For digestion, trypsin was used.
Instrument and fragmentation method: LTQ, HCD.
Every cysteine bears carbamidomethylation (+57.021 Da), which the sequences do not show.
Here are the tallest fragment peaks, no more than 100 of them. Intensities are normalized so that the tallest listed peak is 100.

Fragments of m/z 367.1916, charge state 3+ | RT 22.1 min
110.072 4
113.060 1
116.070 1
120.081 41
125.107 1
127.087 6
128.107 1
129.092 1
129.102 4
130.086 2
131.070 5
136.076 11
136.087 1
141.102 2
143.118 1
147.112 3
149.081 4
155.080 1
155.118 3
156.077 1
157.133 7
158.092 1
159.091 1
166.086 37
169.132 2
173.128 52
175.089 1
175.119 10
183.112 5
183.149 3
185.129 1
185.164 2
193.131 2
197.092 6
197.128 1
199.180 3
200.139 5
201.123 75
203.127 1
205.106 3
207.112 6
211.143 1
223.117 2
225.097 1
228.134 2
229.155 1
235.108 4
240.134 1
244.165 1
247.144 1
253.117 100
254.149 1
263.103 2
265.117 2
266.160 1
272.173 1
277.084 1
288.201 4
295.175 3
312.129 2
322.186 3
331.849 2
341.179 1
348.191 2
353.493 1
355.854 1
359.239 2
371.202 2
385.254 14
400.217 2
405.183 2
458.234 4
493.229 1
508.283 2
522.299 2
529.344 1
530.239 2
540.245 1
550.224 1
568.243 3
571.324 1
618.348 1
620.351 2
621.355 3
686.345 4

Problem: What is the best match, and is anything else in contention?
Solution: KEM(ox)YFPIR [90%]

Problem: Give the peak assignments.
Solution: immonium F = 120.08 | immonium Y = 136.08 | y1-NH3 = 158.09 | y1 = 175.12 | y3 2+ = 193.13 | b2-H2O = 240.13 | y2 = 288.20 | b3-CH4SO = 341.18 | y5 2+ = 348.19 | y3 = 385.25 | b3 = 405.18 | a4 = 540.25 | b4-H2O = 550.22 | b4 = 568.24